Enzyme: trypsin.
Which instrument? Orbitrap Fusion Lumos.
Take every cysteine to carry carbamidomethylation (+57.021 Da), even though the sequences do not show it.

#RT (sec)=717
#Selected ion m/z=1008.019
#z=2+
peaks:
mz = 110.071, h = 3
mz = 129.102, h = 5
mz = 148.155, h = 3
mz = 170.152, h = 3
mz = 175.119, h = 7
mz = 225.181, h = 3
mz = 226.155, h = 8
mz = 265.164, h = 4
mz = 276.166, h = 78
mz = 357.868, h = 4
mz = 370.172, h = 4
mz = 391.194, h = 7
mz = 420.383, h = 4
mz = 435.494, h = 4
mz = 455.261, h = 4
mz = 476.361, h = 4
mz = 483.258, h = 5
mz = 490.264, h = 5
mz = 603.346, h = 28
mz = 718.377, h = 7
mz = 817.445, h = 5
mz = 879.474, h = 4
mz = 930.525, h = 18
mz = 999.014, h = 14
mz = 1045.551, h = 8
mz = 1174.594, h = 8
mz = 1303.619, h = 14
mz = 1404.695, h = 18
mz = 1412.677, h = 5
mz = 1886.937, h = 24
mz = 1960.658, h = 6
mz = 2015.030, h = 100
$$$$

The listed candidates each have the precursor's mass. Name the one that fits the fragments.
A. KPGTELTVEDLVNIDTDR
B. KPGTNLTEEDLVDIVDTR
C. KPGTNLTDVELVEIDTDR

Chosen: B (KPGTNLTEEDLVDIVDTR). Matching b and y ions: 4 for A, 14 for B and 6 for C.

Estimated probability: 99%
What each peak is: y1 (175.119); b2 (226.155); b3-H2O (265.164); y2 (276.166); internal PGTN (370.172); y3 (391.194); internal PGTNL (483.258); y4 (490.264); y5 (603.346); y6 (718.377); y7 (817.445); y8 (930.525); parent-H2O^2 (999.014); y9 (1045.551); y10 (1174.594); y12 (1404.695); b13 (1412.677); y17 (1886.937); parent (2015.030)